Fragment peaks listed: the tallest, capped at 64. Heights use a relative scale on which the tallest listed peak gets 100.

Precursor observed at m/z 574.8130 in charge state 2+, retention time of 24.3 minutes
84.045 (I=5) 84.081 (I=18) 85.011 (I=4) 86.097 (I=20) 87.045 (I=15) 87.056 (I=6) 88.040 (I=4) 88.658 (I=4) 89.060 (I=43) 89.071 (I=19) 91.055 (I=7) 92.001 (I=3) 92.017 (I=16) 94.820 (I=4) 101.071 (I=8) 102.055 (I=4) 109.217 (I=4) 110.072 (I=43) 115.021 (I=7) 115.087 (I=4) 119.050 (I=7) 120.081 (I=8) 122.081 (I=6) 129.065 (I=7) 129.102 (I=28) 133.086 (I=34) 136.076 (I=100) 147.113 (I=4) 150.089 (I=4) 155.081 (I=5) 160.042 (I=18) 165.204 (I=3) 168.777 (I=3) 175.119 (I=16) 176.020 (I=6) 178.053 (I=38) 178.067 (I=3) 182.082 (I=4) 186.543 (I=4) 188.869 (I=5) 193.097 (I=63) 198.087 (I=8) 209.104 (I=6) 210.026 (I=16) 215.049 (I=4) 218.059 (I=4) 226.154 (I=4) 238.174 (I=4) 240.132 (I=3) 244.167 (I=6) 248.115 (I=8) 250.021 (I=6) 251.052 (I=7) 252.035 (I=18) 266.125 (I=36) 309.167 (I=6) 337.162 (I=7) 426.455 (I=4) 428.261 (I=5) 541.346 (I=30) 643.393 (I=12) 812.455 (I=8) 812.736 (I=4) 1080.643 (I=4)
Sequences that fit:
* AGHAVGDIPGVR (confidence 99%)
Molecular formula: C49H81N17O15 | Calculated mass: 1147.6098 Da | Error: +1.4 ppm | Cleavages seen: 6 of 11 | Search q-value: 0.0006 | Species: Xenopus laevis | Measured neutral mass: 1147.611 Da
Annotated peaks:
110.072,H immonium
266.125,b3
541.346,y5
86.097,L/I immonium
175.119,y1
248.115,b3-H2O
101.071,a2
812.455,y8
129.065,b2
337.162,b4
309.167,a4
428.261,y4
88.040,D immonium

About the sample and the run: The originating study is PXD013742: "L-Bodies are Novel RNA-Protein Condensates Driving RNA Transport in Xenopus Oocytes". The sample was prepared from Xenopus laevis. The study isolates L-bodies, RNA-protein condensates involved in RNA localization in Xenopus oocytes, and characterizes their proteome. Cross-linked stage II oocyte lysate was separated by size-exclusion chromatography, and void-volume fraction pools were immunoprecipitated with antibodies against an hnRNP protein or Staufen, or with control IgG, for LC-MS/MS. Experimental condition: material: oocyte lysate, cross-linked, size-exclusion void-volume fractions; time: stage II oocyte. enzyme=trypsin. Tandem mass spectra were obtained on Q Exactive.